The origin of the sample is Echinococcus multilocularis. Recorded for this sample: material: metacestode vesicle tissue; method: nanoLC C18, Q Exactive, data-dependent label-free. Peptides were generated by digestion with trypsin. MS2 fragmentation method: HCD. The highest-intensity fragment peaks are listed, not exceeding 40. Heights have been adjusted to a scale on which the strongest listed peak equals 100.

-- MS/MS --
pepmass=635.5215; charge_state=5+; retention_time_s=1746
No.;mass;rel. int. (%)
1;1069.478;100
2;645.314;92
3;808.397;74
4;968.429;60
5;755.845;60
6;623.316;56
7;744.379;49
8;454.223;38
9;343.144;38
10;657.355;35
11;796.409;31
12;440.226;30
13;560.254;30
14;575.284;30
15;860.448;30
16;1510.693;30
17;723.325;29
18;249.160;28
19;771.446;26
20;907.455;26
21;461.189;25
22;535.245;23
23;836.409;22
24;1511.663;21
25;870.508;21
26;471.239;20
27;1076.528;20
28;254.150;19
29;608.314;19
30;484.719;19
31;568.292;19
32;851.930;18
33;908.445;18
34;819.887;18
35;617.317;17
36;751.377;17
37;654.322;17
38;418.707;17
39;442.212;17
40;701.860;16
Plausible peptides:
  ALADHHVYLEGTLLKPNMVTC(cam)GQSC(cam)TKK isolated at M+2 (prob. 90%)
Modifications: carbamidomethylation on C21 and carbamidomethylation on C25; Bond coverage: 13 of 27; Residues whose order the peaks leave open: A1-H6, G11-T12, P16-V19, S24-K28
Peaks accounted for: 343.144 internal PNM; 442.212 internal PNMV; 454.223 b8 2+; 461.189 internal ADHH; 471.239 internal KPNM; 484.719 y8 2+; 535.245 y9 2+; 575.284 b10 2+; 617.317 a6; 623.316 y5; 645.314 b6; 654.322 b12 2+; 701.860 b13-H2O 2+; 744.379 b7; 751.377 y6; 755.845 y13 2+; 808.397 y7; 819.887 y14 2+; 907.455 b8; 968.429 y8; 1069.478 y9; 1076.528 y19 2+; 1510.693 y13